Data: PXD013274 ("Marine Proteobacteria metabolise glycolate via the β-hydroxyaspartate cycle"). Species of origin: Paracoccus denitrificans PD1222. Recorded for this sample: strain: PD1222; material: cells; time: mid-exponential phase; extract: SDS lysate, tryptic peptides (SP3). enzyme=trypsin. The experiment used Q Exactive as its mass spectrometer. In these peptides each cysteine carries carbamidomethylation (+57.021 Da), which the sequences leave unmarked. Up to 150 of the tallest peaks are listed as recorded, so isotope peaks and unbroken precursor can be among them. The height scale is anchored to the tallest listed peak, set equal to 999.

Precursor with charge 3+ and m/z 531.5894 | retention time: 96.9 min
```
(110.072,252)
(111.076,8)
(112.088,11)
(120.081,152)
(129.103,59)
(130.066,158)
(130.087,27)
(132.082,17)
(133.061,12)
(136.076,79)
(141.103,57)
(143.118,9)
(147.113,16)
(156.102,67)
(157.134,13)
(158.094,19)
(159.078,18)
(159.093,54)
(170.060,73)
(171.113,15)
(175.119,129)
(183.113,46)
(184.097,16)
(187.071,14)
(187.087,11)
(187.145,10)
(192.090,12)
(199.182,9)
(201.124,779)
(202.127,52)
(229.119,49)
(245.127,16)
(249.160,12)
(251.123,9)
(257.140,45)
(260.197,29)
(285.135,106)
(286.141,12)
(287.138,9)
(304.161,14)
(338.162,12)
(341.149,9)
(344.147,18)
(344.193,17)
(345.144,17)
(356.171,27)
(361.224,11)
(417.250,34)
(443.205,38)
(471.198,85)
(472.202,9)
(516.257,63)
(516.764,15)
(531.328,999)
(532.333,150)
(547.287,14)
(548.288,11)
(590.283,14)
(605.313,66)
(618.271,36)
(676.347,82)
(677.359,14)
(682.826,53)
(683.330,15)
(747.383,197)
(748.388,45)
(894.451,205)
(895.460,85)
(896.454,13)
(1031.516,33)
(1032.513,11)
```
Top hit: DIDAFHFAAGMIER 99%
Chemical formula: C71H105N19O21S | Error: +0.7 ppm | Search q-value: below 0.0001 | Protein match: 2-octaprenylphenol hydroxylase (Pden_4510, A1BAN0) | Location: 168-181 | Taxon: Paracoccus denitrificans | Precursor neutral mass: 1591.746 Da | Order not shown by the fragments: D1-I2, A4-F5, G10-M11
Peaks accounted for: 201.124: a2; 110.072: imm H; 894.451: y8; 747.383: y7; 120.081: imm F; 175.119: y1; 285.135: internal FH; 895.460: y8 13C; 471.198: internal DAFH; 676.347: y6; 605.313: y5; 516.257: y9^2; 682.826: y12^2; 202.127: a2 13C; 229.119: b2; 748.388: y7 13C; 257.140: internal FH-CO; 417.250: y3; 1031.516: y9; 356.171: internal AFH; 158.094: y1-NH3; 344.147: b3; 159.078: internal DA-CO; 516.764: y9^2 13C; 683.330: y12^2 13C; 304.161: y2; 187.071: internal DA; 286.141: internal FH 13C; 1032.513: y9 13C; 112.088: imm R-NH3; 287.138: y2-NH3; 472.202: internal DAFH 13C; 341.149: b6-H2O^2; 111.076: imm H 13C